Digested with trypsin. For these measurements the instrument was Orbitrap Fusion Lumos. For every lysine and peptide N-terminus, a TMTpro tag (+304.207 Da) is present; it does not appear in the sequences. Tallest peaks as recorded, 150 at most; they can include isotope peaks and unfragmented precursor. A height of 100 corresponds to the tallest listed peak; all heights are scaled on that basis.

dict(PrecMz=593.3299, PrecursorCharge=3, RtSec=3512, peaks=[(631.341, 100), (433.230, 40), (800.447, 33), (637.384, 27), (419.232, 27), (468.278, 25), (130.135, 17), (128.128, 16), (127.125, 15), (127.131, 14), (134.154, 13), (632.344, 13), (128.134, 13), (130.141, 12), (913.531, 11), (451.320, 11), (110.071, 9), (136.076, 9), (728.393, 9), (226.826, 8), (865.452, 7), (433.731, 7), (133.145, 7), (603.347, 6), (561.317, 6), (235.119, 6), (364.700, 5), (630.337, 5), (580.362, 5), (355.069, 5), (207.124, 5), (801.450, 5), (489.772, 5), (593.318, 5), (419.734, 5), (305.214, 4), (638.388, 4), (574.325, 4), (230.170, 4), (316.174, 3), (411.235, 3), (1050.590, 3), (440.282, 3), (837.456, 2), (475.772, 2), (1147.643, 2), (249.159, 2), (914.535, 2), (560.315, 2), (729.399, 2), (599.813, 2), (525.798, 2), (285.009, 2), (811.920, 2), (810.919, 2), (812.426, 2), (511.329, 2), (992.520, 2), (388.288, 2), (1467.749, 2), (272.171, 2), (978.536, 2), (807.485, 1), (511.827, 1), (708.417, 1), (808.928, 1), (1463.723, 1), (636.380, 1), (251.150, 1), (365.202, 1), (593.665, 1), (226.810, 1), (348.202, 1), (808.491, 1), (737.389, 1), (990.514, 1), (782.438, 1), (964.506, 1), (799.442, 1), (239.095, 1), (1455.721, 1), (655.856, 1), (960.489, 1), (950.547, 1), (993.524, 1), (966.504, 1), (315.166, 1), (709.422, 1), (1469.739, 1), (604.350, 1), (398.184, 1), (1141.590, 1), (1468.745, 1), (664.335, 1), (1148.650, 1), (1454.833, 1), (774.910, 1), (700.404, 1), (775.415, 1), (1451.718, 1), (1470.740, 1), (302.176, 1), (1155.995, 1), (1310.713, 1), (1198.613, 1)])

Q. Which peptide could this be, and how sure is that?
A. YYPHLYGEK, almost certain

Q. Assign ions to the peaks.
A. 451.320 is y1+, 580.362 is y2+, 637.384 is y3+, 800.447 is y4+, 913.531 is y5+, 1050.590 is y6+, 525.798 is y6++, 1147.643 is y7+, 574.325 is y7++, 1310.713 is y8+, 655.856 is y8++, 468.278 is b1+, 631.341 is b2+, 728.393 is b3+, 865.452 is b4+, 433.230 is b4++, 978.536 is b5+, 489.772 is b5++, 1141.590 is b6+, 1198.613 is b7+, 599.813 is b7++, 664.335 is b8++, 782.438 is y4-H2O+, 440.282 is a1+, 603.347 is a2+, 700.404 is a3+, 837.456 is a4+, 950.547 is a5+, 207.124 is PH-CO internal, 235.119 is PH internal, 251.150 is HL internal, 348.202 is PHL internal, 398.184 is YPH internal, 110.071 is H immonium, 136.076 is Y immonium, 305.214 is cleaved tag, 127.125 is reporter, 127.131 is reporter, 128.128 is reporter, 128.134 is reporter, 130.135 is reporter, 130.141 is reporter, 133.145 is reporter, 134.154 is reporter, 433.731 is b4++ isotope, 604.350 is a2+ isotope, 632.344 is b2+ isotope, 638.388 is y3+ isotope, 729.399 is b3+ isotope, 801.450 is y4+ isotope, 914.535 is y5+ isotope, 1148.650 is y7+ isotope